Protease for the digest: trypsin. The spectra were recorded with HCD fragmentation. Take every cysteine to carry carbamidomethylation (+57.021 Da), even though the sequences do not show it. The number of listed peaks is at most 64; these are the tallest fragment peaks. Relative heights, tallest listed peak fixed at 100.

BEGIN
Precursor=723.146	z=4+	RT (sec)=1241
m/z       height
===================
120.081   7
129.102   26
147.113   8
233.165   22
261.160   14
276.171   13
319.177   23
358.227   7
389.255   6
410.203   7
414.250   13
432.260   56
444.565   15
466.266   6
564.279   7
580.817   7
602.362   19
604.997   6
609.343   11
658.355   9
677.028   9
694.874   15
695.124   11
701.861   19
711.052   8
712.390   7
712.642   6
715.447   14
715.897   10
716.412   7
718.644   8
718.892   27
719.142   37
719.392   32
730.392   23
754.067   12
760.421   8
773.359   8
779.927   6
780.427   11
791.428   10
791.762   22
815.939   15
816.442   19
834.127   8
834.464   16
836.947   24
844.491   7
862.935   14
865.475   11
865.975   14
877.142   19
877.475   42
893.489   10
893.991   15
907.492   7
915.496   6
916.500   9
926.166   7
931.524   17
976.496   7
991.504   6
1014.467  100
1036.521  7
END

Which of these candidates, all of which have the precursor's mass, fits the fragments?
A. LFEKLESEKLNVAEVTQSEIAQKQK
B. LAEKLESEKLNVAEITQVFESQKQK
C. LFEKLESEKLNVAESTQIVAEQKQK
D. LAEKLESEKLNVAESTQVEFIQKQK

A

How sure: 99%
Explained peaks: 120.081: Imm-F | 129.102: y1-H2O | 147.113: y1 | 233.165: a2 | 261.160: b2 | 358.227: y6++ | 466.266: y8++ | 580.817: y10++ | 602.362: y5 | 609.343: b10++ | 694.874: y12++ | 715.447: y6 | 715.897: b12++ | 718.644: prec-H2O++++ | 718.892: prec-NH3++++ | 719.142: prec-NH3++++ isotope | 719.392: prec-NH3++++ 2nd isotope | 730.392: y13++ | 760.421: b6 | 779.927: y14++ | 780.427: y14++ isotope | 791.428: y21+++ | 791.762: y21+++ isotope | 815.939: b14++ | 816.442: b14++ isotope | 834.127: y22+++ | 834.464: y22+++ isotope | 836.947: y15++ | 844.491: y7 | 865.475: b15++ | 865.975: b15++ isotope | 877.142: y23+++ | 877.475: y23+++ isotope | 893.489: y16++ | 893.991: y16++ isotope | 907.492: b16-NH3++ | 926.166: y24+++ | 931.524: y8 | 976.496: b8